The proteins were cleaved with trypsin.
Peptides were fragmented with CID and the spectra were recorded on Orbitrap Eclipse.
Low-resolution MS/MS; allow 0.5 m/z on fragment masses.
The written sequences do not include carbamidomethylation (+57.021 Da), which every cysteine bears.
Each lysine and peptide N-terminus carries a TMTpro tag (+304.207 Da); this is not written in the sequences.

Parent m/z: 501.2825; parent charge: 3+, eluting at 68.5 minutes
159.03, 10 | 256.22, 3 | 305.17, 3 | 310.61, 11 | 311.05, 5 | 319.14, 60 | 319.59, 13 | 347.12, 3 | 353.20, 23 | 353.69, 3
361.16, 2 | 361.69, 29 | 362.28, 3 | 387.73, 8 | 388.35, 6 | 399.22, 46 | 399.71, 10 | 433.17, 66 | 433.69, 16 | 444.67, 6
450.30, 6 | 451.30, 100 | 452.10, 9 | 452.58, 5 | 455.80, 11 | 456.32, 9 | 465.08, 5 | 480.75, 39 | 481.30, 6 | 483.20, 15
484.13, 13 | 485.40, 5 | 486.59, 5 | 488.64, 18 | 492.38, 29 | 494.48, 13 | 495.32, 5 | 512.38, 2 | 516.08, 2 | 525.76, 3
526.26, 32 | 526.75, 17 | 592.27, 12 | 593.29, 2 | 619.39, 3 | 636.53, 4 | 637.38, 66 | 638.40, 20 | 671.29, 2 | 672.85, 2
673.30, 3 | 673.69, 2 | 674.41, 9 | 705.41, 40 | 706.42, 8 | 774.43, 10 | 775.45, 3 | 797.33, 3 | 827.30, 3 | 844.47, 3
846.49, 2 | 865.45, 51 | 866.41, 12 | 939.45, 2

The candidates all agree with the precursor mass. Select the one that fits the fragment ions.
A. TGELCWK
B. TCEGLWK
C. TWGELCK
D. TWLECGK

A, peptide TGELCWK. b and y ions matched to peaks: 9 for A, 4 for B, 4 for C and 6 for D.

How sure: 98%
Ion assignments: immonium W = 159.03, y2++ = 319.14, b4++ = 353.20, y3++ = 399.22, b5++ = 433.17, y1+ = 451.30, y4++ = 455.80, b6++ = 526.26, b3+ = 592.27, b3+ isotope = 593.29, y2-H2O+ = 619.39, y2+ = 637.38, y2+ isotope = 638.40, b4+ = 705.41, b4+ isotope = 706.42, y3+ = 797.33, b5+ = 865.45, b5+ isotope = 866.41